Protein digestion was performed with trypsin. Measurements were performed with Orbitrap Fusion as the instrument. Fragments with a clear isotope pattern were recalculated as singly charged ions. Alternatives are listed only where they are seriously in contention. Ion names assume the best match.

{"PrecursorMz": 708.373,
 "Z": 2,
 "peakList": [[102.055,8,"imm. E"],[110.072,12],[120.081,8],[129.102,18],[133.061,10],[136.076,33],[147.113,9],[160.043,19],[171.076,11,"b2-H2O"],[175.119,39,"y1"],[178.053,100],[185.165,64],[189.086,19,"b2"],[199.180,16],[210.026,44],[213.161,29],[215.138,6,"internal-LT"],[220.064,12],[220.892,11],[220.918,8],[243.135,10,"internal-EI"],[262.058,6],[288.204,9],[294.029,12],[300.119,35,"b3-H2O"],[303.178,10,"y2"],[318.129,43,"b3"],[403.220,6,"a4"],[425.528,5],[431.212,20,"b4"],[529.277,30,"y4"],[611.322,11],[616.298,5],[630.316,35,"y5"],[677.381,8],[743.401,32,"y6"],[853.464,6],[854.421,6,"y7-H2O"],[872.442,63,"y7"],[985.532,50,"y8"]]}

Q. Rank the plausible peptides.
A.
  TSEIIELTPEQR	99%